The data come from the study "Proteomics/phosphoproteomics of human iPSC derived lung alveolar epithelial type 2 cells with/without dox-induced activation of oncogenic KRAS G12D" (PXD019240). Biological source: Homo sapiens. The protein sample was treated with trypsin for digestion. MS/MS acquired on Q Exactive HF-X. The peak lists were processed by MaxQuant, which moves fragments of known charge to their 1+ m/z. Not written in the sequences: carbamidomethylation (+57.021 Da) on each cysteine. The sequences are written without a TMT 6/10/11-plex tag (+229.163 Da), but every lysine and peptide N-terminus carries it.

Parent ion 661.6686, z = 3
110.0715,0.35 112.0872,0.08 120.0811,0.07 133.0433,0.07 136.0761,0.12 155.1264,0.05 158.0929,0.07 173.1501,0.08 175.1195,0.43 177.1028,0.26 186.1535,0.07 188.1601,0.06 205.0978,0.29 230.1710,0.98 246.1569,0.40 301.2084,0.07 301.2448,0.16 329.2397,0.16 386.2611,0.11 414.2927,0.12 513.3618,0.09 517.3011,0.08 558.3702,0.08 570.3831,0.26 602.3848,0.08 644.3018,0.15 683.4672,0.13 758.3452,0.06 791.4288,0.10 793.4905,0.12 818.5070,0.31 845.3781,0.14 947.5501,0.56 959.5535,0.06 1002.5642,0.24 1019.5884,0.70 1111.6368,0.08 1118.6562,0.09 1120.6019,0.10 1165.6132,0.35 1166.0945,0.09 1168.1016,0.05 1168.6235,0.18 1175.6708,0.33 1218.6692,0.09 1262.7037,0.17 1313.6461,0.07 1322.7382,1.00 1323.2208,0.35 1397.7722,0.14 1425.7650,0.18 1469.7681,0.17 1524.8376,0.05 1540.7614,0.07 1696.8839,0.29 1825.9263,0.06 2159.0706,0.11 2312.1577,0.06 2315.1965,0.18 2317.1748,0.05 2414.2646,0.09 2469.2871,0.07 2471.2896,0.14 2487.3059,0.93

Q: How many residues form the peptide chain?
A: Residues: 17.

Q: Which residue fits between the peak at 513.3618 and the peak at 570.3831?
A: Taking the difference yields 57.0213, in agreement with glycine (G), residue mass 57.0215.

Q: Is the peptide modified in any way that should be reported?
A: No reportable modification.

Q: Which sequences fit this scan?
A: ALVGICTGHSNPGEDAR (99%)

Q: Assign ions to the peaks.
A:
intact tag: 230.17
y1+: 175.12
y2+: 246.16
immonium H: 110.07
b4+: 570.38
y6+: 644.30
y8+: 845.38
b5+: 683.47
b2+: 414.29
b3+: 513.36
immonium R-NH3: 112.09
b1+: 301.21
y1-NH3+: 158.09
immonium C(cam): 133.04
y7+: 758.35

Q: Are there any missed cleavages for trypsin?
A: Missed cleavages: none.